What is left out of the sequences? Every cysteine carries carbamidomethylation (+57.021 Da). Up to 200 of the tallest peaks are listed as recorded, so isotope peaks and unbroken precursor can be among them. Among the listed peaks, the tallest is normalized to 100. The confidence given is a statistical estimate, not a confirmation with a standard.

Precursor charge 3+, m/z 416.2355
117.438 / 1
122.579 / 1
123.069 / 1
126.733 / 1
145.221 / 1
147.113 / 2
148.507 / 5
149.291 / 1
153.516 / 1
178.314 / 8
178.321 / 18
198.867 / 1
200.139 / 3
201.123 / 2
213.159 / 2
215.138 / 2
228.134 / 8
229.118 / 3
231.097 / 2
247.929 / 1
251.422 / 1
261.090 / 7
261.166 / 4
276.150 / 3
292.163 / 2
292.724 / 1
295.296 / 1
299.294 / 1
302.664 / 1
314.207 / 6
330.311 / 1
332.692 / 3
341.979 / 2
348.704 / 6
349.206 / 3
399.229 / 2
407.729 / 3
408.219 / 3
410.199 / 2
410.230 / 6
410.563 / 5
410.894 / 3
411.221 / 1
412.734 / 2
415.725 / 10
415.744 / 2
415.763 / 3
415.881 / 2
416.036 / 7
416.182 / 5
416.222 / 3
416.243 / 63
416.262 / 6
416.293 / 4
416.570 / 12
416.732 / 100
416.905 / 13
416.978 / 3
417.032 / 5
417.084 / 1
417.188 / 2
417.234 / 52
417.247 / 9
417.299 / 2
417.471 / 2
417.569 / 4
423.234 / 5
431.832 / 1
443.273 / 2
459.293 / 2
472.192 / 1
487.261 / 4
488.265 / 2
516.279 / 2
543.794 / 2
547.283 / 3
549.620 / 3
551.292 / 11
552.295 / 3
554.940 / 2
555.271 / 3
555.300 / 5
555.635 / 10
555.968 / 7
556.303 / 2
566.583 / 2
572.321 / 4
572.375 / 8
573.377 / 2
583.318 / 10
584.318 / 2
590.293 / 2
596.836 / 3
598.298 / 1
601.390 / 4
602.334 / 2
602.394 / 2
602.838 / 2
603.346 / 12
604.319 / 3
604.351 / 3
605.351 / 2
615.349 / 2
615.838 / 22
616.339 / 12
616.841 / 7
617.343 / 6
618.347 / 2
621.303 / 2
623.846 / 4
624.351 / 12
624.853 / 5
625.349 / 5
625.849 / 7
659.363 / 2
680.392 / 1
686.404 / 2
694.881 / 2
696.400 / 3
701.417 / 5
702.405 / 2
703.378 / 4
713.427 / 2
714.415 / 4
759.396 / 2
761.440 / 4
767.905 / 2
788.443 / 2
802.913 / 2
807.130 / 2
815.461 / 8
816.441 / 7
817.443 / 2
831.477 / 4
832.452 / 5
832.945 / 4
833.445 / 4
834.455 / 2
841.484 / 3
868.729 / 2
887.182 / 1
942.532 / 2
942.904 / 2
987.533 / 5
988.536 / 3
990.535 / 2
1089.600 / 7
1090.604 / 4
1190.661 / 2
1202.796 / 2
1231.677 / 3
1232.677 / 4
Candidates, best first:
#1 SREPLIQTFR (confident, 99%)
Modified residues: none
Molecular formula: C55H91N17O16
Explained intensity: 15%
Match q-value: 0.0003
Observed mass: 1245.685 Da
Order not fixed by the main ion series: E3-P4
Annotated peaks: 261.17 c2, 276.15 y4^2+, 292.16 b5^2+, 332.69 y5^2+, 348.70 b6^2+, 349.21 b6^2+ isotope, 408.22 z3+1, 410.23 parent-18^3+, 410.56 parent-18^3+ isotope, 410.89 parent-18^3+ 2nd isotope, 412.73 b7^2+, 423.23 y3, 487.26 c4, 488.27 c4 isotope, 551.29 y4, 552.30 y4 isotope, 572.32 z9^2+, 583.32 b5, 584.32 b5 isotope, 623.85 parent^2+, 696.40 b6, 713.43 c6, 761.44 z6, 841.48 c7, 942.53 c8, 987.53 z8, 988.54 z8+1, 1089.60 c9, 1090.60 c9 isotope

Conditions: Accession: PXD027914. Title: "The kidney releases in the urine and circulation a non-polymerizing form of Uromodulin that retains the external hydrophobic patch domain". The peptides come from proteins digested with trypsin. Fragmentation: EThcD.